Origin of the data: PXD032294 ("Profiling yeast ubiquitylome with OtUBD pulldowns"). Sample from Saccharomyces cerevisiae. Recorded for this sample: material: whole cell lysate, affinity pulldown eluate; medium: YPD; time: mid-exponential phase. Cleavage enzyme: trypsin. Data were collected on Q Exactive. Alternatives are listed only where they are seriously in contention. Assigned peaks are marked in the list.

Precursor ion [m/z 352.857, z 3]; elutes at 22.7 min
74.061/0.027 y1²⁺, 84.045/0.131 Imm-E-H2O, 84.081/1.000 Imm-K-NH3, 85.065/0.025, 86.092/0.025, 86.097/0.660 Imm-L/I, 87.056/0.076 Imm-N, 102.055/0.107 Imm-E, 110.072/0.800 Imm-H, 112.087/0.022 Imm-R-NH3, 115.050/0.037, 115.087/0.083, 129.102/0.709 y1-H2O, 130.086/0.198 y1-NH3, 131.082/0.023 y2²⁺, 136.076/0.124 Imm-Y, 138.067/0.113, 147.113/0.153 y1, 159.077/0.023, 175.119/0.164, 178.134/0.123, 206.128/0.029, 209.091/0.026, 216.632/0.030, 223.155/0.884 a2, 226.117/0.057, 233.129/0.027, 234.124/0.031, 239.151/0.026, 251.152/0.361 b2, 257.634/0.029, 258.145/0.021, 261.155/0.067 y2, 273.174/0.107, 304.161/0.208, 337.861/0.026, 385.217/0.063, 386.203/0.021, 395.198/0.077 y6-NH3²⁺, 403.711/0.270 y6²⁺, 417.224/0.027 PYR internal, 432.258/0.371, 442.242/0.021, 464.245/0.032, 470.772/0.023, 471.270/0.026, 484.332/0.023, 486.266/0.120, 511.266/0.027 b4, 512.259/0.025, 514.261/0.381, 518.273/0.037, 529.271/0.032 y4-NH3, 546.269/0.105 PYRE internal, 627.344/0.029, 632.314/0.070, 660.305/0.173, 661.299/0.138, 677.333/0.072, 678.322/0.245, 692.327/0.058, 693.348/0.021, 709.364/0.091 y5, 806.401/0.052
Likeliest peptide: HIPYRENK
Probability correct: 99%
PTMs: none | Protein: Casein kinase I homolog HRR25 (HRR25, P29295) | Taxon: Saccharomyces cerevisiae
Probable second peptide in the scan: VREEIKER, charge 3, m/z 353.54; its peaks: y1 175.119, y2 304.161, b3 385.217, y3 432.258, b4 514.261, b5 627.344